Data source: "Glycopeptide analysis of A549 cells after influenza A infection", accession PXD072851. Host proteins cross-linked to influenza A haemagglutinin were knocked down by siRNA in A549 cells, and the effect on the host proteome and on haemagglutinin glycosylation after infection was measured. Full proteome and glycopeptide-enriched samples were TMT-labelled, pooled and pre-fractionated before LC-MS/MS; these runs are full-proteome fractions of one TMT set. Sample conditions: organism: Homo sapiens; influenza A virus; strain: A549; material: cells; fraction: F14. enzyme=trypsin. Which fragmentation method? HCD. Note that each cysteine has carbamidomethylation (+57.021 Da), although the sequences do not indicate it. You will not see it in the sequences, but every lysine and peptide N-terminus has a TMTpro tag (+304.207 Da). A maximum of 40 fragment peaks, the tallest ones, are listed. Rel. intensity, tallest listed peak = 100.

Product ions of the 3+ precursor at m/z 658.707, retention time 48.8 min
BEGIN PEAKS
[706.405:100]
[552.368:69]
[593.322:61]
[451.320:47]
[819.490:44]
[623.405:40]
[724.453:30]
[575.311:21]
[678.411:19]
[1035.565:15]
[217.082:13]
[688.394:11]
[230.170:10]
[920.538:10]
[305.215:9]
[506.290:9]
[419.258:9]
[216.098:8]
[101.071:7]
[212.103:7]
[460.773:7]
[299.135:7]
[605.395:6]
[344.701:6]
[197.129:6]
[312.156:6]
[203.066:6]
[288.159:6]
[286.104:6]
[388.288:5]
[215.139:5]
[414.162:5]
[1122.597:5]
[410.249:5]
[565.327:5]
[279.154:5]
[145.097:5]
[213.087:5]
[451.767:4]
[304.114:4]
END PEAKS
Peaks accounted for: y1 451.320 | y2 552.368 | y3 623.405 | y4 724.453 | b1 419.258 | b2 506.290 | b3 593.322 | b4 706.405 | b5 819.490 | b6 920.538 | b7 1035.565 | b8 1122.597 | y3-H2O 605.395 | b3-H2O 575.311 | b4-H2O 688.394 | a3 565.327 | a4 678.411 | internal LT-H2O 197.129 | internal DS 203.066 | internal LT 215.139 | internal SQ 216.098 | internal TD 217.082 | internal TDS-H2O 286.104 | internal TDS 304.114 | Imm-Q 101.071 | tag ion 305.215
Candidates, best first:
1) NSSILTDSQTATK [near certain, 99%]
Chemical formula: C71[13C]14H146N18[15N]4O30 | Intensity explained: 87% | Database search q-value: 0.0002 | From protein: Polymerase basic protein 2 (PB2, A0A3Q8J5S9) | Residues: 740-752 | Species: Influenza A | Precursor neutral mass: 1973.099 Da